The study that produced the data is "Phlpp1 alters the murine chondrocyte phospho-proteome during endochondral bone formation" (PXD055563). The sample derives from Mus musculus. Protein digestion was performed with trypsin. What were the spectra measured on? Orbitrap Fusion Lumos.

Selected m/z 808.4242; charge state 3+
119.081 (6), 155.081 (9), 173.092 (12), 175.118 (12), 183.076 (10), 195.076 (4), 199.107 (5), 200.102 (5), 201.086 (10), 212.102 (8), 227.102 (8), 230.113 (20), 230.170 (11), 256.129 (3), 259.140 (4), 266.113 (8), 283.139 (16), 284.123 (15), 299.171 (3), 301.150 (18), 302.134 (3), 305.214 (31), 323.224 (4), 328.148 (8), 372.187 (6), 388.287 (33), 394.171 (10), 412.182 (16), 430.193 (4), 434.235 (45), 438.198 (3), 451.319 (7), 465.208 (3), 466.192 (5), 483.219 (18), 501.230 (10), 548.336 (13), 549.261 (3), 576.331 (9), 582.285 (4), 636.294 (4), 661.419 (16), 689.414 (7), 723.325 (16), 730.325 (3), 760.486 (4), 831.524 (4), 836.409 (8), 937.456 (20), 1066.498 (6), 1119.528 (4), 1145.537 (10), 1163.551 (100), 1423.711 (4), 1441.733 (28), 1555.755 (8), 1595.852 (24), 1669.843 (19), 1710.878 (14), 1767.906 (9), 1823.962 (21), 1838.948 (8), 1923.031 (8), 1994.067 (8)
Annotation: 1163.551 (y11), 434.235 (y4), 305.214 (whole tag), 1595.852 (y12), 1823.962 (y14), 230.113 (TQ internal), 937.456 (y9), 301.150 (ATQ internal), 483.219 (b5-18), 661.419 (LDK(tmtpro) internal), 723.325 (y7), 283.139 (ATQ-18 internal), 412.182 (b4-18), 284.123 (b3-18), 1710.878 (y13), 548.336 (DK(tmtpro) internal), 173.092 (a2), 175.118 (y1), 501.230 (b5), 183.076 (b2-18), 201.086 (b2), 1145.537 (y11-18), 1923.031 (y15), 836.409 (y8), 212.102 (TQ-18 internal), 1994.067 (y16), 227.102 (PE internal), 328.148 (PET internal), 1066.498 (y10), 372.187 (ATQA internal), 199.107 (PE-28 internal), 200.102 (QA internal), 636.294 (y6), 760.486 (VLDK(tmtpro) internal), 259.140 (y2-17), 430.193 (b4), 549.261 (y5), 302.134 (b3), 299.171 (QAV internal)
Suggested sequence: EATQAVLDK(tmtpro)PETLSSDASTR
Conf.: 99%
PTMs: a TMTpro tag on K9
Chemical formula: C95[13C]7H172N26[15N]2O39
Calculated mass: 2422.2512 Da
Cleavages seen: 16 of 19
Source protein: Very long-chain specific acyl-CoA dehydrogenase, mitochondrial (Acadvl, P50544)
Protein's organism: Mus musculus
Order taken from the database: E1-A2, A17-T19